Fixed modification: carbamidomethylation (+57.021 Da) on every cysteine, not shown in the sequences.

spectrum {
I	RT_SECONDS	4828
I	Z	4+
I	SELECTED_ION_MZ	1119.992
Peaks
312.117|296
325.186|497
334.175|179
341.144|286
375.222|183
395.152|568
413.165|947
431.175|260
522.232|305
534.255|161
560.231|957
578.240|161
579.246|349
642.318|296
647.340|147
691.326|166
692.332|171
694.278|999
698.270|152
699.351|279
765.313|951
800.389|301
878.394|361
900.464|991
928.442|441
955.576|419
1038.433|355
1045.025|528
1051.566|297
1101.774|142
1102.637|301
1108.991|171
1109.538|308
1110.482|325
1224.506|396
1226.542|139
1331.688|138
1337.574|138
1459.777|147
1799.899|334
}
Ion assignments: 312.117: b3-18 | 413.165: b4-18 | 431.175: b4 | 522.232: y4 | 560.231: b5-18 | 578.240: b5 | 691.326: b6 | 694.278: y6 | 765.313: y7 | 878.394: y8 | 1038.433: y9 | 1224.506: y11 | 1337.574: y12
Leading candidate: [Acetyl]-ADTTFLFTSESVNEGHPDKFCDQVSDAVLDACIAGDEMSR
Conf.: fairly high
Modified residues: acetylation on the N-terminus
Molecular formula: C188H286N50O71S3
Calculated mass: 4475.9468 Da
Explained intensity: 43%
Bonds covered: 10 of 39
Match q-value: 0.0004
Source protein: S-adenosylmethionine synthase (PHATRDRAFT_bd913, B7S466)
Location: 2-41
Observed mass: 4475.939 Da
Stretches of unproven order: A1-T4, F7-V28, D30-A31, G35-D36, E37-R40

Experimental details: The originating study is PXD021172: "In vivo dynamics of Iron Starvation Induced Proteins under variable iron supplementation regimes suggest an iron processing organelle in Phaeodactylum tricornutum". Material from Phaeodactylum tricornutum was analysed. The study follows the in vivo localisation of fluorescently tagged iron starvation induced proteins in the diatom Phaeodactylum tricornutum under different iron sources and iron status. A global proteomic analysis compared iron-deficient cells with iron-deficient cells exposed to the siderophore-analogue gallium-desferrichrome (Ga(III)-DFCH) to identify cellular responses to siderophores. Experimental condition: material: cells. Protease for the digest: trypsin. What were the spectra measured on? Q Exactive Plus.